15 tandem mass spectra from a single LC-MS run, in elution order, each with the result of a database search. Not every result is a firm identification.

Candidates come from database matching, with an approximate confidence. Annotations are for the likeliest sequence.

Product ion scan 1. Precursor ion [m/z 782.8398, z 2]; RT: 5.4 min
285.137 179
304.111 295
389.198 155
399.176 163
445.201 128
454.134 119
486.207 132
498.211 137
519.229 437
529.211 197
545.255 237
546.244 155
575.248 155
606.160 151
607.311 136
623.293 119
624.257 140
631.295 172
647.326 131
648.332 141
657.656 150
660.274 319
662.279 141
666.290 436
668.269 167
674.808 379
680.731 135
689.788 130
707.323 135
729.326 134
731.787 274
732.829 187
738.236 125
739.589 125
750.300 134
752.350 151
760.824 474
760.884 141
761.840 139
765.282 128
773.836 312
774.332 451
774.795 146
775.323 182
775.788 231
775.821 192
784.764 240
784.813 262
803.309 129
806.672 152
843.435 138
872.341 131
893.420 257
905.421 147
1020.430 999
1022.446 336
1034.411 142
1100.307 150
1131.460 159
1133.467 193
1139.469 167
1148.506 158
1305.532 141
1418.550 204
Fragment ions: 519.229 is y(4); 647.326 is y(5); 905.421 is y(7); 1020.430 is y(8); 1148.506 is y(9); 631.295 is y(10)²⁺; 674.808 is y(11)²⁺; 304.111 is b(3); 545.255 is b(5); 660.274 is b(6); 1418.550 is b(12); 1131.460 is y(9)-NH3; 666.290 is y(11)-NH3²⁺; 399.176 is b(4)-H2O; 773.836 is parent-H2O²⁺; 774.332 is parent-NH3²⁺
Sequences that fit:
* TDSLQN[Deamidated]EEKEENK (very strong)
Precursor mass error: -16.0 ppm
Intensity explained: 38%
Backbone bonds with an ion: 8 of 12
Observed mass: 1563.665 Da

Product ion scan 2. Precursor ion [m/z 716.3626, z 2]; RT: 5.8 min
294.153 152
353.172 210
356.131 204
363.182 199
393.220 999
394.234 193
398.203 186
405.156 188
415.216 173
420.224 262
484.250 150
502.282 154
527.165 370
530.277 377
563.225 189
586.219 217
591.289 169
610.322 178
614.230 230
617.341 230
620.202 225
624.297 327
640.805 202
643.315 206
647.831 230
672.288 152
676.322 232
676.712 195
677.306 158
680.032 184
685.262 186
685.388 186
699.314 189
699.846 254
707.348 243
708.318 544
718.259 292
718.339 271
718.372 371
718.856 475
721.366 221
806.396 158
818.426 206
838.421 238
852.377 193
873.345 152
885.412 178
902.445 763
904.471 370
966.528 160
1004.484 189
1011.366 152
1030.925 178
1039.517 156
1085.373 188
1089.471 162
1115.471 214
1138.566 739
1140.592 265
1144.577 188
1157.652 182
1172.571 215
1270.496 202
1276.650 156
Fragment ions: 718.372 is y(7); 902.445 is y(9); 1039.517 is y(10); 1138.566 is y(11); 647.831 is y(13)²⁺; 294.153 is b(3); 393.220 is b(4); 530.277 is b(5); 643.315 is b(13)²⁺; 885.412 is y(9)-NH3; 610.322 is y(12)-H2O²⁺; 1276.650 is y(13)-H2O; 502.282 is a(5); 707.348 is parent-H2O²⁺
Sequences that fit:
* HGVVHPSLADSANK (moderate)
Observed mass: 1430.711 Da

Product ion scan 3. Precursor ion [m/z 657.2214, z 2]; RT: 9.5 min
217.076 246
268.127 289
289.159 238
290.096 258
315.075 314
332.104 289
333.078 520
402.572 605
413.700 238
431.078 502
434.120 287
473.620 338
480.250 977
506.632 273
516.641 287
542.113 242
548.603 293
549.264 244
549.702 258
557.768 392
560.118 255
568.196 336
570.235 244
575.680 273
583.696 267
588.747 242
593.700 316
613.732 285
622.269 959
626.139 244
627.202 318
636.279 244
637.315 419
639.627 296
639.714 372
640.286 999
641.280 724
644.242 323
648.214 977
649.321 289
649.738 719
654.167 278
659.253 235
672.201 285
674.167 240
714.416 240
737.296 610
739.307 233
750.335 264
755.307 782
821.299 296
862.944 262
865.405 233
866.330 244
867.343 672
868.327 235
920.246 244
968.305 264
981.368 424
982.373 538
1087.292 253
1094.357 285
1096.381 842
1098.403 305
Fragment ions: 480.250 is y(4); 640.286 is y(5); 755.307 is y(6); 866.330 is y(7); 981.368 is y(8); 1096.381 is y(9); 333.078 is b(3); 674.167 is b(6); 622.269 is y(5)-H2O; 737.296 is y(6)-H2O; 568.196 is y(10)-H2O²⁺; 315.075 is b(3)-H2O; 648.214 is parent-H2O²⁺
Sequences that fit:
* C[Carbamidomethyl]GDDE[Dehydrated]DC[Carbamidomethyl]FTGR (weak)
* C[Carbamidomethyl]GDDED[Dehydrated]C[Carbamidomethyl]FTGR (very weak)
* C[Carbamidomethyl]GDD[Dehydrated]EDC[Carbamidomethyl]FTGR (very weak)
These differ only in where the modification sits.
Observed mass: 1312.428 Da

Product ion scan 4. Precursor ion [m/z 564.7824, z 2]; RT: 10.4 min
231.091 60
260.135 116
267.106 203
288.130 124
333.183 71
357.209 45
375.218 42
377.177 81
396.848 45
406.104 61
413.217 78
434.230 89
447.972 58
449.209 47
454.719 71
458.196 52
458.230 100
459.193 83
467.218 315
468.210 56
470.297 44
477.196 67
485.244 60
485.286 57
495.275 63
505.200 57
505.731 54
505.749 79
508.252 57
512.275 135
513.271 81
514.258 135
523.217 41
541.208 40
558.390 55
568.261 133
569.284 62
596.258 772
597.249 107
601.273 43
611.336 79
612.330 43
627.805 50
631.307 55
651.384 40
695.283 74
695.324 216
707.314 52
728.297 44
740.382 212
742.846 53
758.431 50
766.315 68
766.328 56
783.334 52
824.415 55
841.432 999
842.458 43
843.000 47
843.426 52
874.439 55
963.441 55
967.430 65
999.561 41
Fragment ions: 375.218 is y(3); 512.275 is y(4); 611.336 is y(5); 740.382 is y(6); 841.432 is y(7); 514.258 is y(8)²⁺; 288.130 is b(2); 357.209 is y(3)-H2O; 260.135 is a(2); 467.218 is internal TEVH
Sequences that fit:
* TWTEVHEVK (very strong)
Precursor mass error: -9.6 ppm
Intensity explained: 34%
Backbone bonds with an ion: 6 of 8
Observed mass: 1127.550 Da
Cleavage: one end was not made by the enzyme

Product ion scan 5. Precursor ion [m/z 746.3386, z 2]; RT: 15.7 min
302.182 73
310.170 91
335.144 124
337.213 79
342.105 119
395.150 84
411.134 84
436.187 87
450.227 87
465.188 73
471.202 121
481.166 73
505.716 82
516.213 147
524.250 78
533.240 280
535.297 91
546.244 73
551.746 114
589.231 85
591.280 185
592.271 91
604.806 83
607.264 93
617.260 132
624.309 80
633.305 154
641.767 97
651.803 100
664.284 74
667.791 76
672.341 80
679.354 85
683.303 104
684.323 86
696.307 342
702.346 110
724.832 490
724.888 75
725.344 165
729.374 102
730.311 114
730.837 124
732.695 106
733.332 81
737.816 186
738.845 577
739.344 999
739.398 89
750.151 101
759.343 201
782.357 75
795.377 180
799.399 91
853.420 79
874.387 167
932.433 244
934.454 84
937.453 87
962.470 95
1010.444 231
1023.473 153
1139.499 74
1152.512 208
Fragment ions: no assignments
Sequences that fit: no reliable match
Observed mass: 1490.663 Da

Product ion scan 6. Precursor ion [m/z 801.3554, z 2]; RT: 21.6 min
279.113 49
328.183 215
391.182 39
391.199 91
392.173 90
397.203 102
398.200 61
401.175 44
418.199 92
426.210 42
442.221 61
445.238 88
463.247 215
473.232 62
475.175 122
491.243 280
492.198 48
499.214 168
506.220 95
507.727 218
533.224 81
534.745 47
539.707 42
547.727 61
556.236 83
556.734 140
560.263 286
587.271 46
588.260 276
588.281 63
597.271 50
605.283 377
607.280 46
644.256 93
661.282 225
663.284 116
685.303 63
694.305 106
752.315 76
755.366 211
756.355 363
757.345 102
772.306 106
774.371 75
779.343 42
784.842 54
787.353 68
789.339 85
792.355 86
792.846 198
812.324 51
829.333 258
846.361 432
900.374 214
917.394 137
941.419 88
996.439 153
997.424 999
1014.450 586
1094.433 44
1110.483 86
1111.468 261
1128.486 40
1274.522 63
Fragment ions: 418.199 is y(3); 533.224 is y(4); 661.282 is y(5); 789.339 is y(6); 846.361 is y(7); 917.394 is y(8); 1014.450 is y(9); 507.727 is y(9)²⁺; 1111.468 is y(10); 556.236 is y(10)²⁺; 1274.522 is y(11); 694.305 is y(12)²⁺; 328.183 is b(3); 491.243 is b(4); 588.260 is b(5); 756.355 is b(7); 941.419 is b(9); 401.175 is y(3)-NH3; 644.256 is y(5)-NH3; 772.306 is y(6)-NH3; 829.333 is y(7)-NH3; 900.374 is y(8)-NH3; 996.439 is y(9)-H2O; 997.424 is y(9)-NH3; 499.214 is y(9)-NH3²⁺; 1094.433 is y(10)-NH3; 547.727 is y(10)-NH3²⁺; 685.303 is y(12)-H2O²⁺; 473.232 is b(4)-H2O; 463.247 is a(4); 560.263 is a(5); 792.355 is parent-H2O²⁺; 792.846 is parent-NH3²⁺
Sequences that fit:
* VDLYN[Ammonia-loss]PAGQQDQDR (moderate)
Observed mass: 1600.696 Da

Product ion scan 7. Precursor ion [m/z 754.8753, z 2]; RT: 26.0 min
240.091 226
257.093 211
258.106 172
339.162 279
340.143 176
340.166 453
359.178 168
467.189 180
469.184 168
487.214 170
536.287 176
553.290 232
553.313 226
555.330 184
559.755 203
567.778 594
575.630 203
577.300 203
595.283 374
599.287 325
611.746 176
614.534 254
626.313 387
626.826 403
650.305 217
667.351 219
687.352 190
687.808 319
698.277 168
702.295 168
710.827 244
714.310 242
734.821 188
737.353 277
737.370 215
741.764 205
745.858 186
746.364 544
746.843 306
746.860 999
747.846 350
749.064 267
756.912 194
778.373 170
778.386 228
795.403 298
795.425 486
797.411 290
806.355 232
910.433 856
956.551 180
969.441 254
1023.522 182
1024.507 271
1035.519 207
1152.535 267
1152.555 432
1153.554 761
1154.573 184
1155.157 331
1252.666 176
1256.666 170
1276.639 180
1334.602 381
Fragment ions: 553.313 is y(4); 667.351 is y(5); 795.425 is y(6); 910.433 is y(7); 1023.522 is y(8); 1152.555 is y(9); 626.313 is y(10)²⁺; 258.106 is b(2); 599.287 is b(5); 714.310 is b(6); 1334.602 is b(11); 536.287 is y(4)-NH3; 778.386 is y(6)-NH3; 567.778 is y(9)-H2O²⁺; 240.091 is b(2)-H2O; 339.162 is b(3)-H2O; 340.143 is b(3)-NH3; 469.184 is b(4)-NH3; 745.858 is parent-H2O²⁺; 746.364 is parent-NH3²⁺
Sequences that fit:
* EQVELDQNHLQR (strong)
Precursor mass error: -1.2 ppm
Intensity explained: 36%
Backbone bonds with an ion: 8 of 11
Observed mass: 1507.736 Da
Cleavage: one end was not made by the enzyme

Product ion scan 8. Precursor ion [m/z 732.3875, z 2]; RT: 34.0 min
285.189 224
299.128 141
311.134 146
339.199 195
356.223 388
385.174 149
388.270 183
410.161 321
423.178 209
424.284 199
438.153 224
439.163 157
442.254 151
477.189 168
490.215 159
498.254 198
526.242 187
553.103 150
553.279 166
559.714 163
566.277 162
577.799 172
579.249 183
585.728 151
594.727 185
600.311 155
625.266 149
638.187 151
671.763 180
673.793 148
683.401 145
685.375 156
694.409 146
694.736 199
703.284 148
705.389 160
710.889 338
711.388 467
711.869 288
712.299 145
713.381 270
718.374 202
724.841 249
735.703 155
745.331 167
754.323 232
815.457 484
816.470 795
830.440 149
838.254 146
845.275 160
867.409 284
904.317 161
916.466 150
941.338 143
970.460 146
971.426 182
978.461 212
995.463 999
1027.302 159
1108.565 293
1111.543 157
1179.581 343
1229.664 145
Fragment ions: 754.323 is y(6); 867.409 is y(7); 995.463 is y(8); 1179.581 is y(10); 285.189 is b(2); 356.223 is b(3); 339.199 is b(3)-NH3
Sequences that fit:
* IK[Carbamyl]AIQLEYSEAR (very weak)
Observed mass: 1462.760 Da

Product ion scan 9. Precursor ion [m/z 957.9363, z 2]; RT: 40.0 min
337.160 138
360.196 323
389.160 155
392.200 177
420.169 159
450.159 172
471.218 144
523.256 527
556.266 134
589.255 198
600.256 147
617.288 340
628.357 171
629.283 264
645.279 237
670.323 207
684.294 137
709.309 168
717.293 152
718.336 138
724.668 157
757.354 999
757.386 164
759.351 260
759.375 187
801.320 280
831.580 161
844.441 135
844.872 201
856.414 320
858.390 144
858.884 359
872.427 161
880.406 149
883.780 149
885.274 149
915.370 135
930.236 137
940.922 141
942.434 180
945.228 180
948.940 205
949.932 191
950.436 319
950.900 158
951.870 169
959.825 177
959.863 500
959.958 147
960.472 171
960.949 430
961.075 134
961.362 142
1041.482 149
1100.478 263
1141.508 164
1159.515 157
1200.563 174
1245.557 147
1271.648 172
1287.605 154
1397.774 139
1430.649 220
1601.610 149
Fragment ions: 360.196 is y(3); 523.256 is y(4); 670.323 is y(5); 757.354 is y(6); 856.414 is y(7); 1100.478 is y(9); 1430.649 is y(13); 858.390 is y(16)²⁺; 629.283 is b(7); 1245.557 is b(13); 1141.508 is b(12)-NH3; 948.940 is parent-H2O²⁺; 389.160 is internal SSVD
Sequences that fit:
* AQLGN[Deamidated]GSSVDEVSFYANR (strong)
Precursor mass error: -9.1 ppm
Intensity explained: 29%
Backbone bonds with an ion: 9 of 17
Observed mass: 1913.858 Da

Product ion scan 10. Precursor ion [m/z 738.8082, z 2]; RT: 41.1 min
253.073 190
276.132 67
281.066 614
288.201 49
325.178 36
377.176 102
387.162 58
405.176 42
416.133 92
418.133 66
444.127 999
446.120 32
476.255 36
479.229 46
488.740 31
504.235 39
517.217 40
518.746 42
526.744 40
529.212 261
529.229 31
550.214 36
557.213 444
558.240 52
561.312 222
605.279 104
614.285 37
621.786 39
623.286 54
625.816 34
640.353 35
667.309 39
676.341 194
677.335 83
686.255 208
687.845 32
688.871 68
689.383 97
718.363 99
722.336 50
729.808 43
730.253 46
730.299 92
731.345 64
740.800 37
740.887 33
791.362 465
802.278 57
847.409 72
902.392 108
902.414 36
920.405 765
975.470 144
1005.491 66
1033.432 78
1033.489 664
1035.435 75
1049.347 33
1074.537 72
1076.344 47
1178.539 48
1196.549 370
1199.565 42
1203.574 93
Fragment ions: 288.201 is y(2); 561.312 is y(4); 676.341 is y(5); 791.362 is y(6); 920.405 is y(7); 1033.489 is y(8); 1196.549 is y(9); 667.309 is y(10)²⁺; 281.066 is b(2); 444.127 is b(3); 557.213 is b(4); 686.255 is b(5); 1076.344 is b(8); 902.392 is y(7)-H2O; 1178.539 is y(9)-H2O; 253.073 is a(2); 416.133 is a(3); 729.808 is parent-H2O²⁺; 730.299 is parent-NH3²⁺
Sequences that fit:
* C[Pyro-carbamidomethyl]HYIEDDC[Carbamidomethyl]LLR (strong)
Precursor mass error: -10.5 ppm
Intensity explained: 67%
Backbone bonds with an ion: 9 of 10
Observed mass: 1475.602 Da

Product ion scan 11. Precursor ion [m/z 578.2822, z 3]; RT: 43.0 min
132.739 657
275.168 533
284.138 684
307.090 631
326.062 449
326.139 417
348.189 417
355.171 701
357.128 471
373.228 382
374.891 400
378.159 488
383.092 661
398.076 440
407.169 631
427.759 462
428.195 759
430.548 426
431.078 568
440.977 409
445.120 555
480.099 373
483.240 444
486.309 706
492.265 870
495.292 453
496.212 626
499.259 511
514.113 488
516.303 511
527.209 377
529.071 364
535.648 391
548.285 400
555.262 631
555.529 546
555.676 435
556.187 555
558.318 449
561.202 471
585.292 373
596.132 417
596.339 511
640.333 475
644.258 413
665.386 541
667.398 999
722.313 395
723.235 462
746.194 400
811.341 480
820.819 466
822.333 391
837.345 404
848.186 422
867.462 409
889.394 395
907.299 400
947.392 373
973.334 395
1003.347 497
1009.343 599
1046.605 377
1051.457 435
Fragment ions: no assignments
Sequences that fit: unidentified
Observed mass: 1731.825 Da

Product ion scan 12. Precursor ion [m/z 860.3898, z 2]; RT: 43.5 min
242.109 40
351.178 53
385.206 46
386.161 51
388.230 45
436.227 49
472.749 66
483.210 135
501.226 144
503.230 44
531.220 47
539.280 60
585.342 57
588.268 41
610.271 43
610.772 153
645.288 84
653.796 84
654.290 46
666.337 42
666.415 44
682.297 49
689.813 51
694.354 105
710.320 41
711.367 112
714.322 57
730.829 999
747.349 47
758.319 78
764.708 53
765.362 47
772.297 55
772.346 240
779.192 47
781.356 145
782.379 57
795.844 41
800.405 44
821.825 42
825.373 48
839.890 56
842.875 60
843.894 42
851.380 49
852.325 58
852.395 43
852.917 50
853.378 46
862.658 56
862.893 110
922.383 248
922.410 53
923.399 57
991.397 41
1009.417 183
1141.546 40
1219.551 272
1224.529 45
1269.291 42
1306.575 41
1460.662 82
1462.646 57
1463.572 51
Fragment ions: 922.383 is y(7); 1009.417 is y(8); 1219.551 is y(10); 610.271 is y(10)²⁺; 1306.575 is y(11); 653.796 is y(11)²⁺; 682.297 is y(12)²⁺; 1460.662 is y(13); 730.829 is y(13)²⁺; 781.356 is y(14)²⁺; 501.226 is b(6); 711.367 is b(8); 991.397 is y(8)-H2O; 772.346 is y(14)-H2O²⁺; 242.109 is b(3)-H2O; 483.210 is b(6)-H2O; 851.380 is parent-H2O²⁺; 385.206 is internal SPLS; 539.280 is internal PGSPLS
Sequences that fit:
* ASTPGSPLSPTEYEHF (strong)
Precursor mass error: -8.0 ppm
Intensity explained: 55%
Backbone bonds with an ion: 7 of 15
Observed mass: 1718.765 Da
Cleavage: one end was not made by the enzyme

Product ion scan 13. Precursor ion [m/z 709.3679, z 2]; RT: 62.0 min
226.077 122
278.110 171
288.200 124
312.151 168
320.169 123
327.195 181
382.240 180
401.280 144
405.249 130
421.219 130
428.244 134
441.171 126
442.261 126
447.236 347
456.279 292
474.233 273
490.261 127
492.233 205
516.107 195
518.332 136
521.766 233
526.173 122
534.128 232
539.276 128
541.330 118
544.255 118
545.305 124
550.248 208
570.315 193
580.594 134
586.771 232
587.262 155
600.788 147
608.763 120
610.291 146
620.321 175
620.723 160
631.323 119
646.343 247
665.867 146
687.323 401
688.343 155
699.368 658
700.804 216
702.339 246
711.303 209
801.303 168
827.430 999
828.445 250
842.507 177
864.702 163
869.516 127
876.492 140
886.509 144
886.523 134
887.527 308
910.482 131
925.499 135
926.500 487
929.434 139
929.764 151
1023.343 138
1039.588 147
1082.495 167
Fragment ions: 288.200 is y(2); 699.368 is y(7); 827.430 is y(8); 926.500 is y(9); 1039.588 is y(10); 278.110 is b(3); 492.233 is b(5); 474.233 is b(5)-H2O; 702.339 is b(7)-NH3; 442.261 is internal TLVQ
Sequences that fit:
* GYGTLVQEGGAPIR (strong)
Precursor mass error: -10.5 ppm
Intensity explained: 27%
Backbone bonds with an ion: 6 of 13
Observed mass: 1416.721 Da
Cleavage: one end was not made by the enzyme

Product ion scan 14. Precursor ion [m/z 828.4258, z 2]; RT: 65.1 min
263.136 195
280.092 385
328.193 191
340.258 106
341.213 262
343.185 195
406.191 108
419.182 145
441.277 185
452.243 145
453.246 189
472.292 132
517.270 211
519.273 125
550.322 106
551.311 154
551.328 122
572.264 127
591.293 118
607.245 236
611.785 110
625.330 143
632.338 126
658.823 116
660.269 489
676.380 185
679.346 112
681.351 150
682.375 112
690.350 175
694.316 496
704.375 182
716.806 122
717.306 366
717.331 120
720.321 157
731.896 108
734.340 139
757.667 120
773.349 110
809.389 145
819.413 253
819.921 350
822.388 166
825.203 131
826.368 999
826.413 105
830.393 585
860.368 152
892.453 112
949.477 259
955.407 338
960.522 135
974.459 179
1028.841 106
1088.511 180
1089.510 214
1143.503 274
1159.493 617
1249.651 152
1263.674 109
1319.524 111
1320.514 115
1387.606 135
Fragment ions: 280.092 is y(2); 690.350 is y(6); 974.459 is y(8); 1088.511 is y(9); 682.375 is b(7); 1263.674 is b(12); 632.338 is b(12)²⁺; 809.389 is y(7)-H2O; 452.243 is b(5)-NH3; 550.322 is b(6)-H2O; 551.311 is b(6)-NH3; 949.477 is b(9)-NH3; 819.413 is parent-H2O²⁺; 819.921 is parent-NH3²⁺; 1089.510 is y(9) isotope
Sequences that fit:
* QGGLLVNFHPSILTC[Carbamidomethyl] (moderate)
Observed mass: 1654.837 Da

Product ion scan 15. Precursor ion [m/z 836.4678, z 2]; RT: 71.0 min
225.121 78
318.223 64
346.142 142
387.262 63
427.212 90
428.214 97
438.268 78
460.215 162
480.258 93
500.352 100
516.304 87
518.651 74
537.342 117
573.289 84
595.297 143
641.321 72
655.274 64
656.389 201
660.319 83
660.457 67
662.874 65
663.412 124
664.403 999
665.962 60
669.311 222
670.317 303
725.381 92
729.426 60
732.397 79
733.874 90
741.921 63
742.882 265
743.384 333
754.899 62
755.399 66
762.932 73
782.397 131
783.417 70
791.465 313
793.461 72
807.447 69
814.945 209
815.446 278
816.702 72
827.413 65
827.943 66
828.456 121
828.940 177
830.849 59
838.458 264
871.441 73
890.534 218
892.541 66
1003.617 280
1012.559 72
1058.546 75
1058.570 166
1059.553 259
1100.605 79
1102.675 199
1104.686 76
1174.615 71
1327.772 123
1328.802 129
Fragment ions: 387.262 is y(3); 500.352 is y(4); 663.412 is y(5); 791.465 is y(6); 890.534 is y(7); 1003.617 is y(8); 1102.675 is y(9); 1327.772 is y(11); 664.403 is y(11)²⁺; 669.311 is b(7); 782.397 is b(8); 641.321 is a(7); 827.943 is parent-NH3²⁺; 438.268 is internal PQVL
Sequences that fit:
* SGAEPQVLVQYLVLR (strong)
Precursor mass error: -8.7 ppm
Intensity explained: 34%
Backbone bonds with an ion: 8 of 14
Observed mass: 1670.921 Da
Cleavage: one end was not made by the enzyme

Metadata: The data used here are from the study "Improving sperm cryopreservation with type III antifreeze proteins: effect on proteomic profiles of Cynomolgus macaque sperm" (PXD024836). Sample details: organism: Macaca fascicularis; material: sperm. Cleaved with trypsin. Instrument used: timsTOF Pro.